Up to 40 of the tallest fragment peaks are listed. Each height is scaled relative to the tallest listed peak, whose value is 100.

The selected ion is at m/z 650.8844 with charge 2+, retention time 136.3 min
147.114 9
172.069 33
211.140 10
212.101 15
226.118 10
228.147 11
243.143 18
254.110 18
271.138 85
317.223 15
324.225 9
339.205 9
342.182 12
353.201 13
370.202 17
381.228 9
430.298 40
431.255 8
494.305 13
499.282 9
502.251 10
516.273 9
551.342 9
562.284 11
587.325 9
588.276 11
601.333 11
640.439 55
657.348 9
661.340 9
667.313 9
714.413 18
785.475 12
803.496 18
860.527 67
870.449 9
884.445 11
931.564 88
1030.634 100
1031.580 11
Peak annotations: 147.114 = y1 | 317.223 = y3 | 430.298 = y4 | 640.439 = y6 | 803.496 = y7 | 860.527 = y8 | 931.564 = y9 | 1030.634 = y10 | 172.069 = b2 | 271.138 = b3 | 370.202 = b4 | 661.340 = b7 | 254.110 = b3-NH3 | 243.143 = a3
Best match: NGVVAGYPLIGLK, 0.99
Modified residues: none
Cleavages seen: 9 of 12
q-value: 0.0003
Residues the ladder does not order: N1-G2, P8-L9, G11-L12

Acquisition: Native proteomes of marine sediment microbial communities from sites along a latitudinal temperature gradient were analysed by shotgun proteomics. The study asks whether enzyme thermal adaptation to habitat temperature (mean annual temperature and variability) explains microbiome thermal plasticity. Conditions of this sample: organism: marine sediment microbial community; material: marine sediment proteome. Proteins were subjected to digestion with trypsin. The peptides were measured on TripleTOF 5600.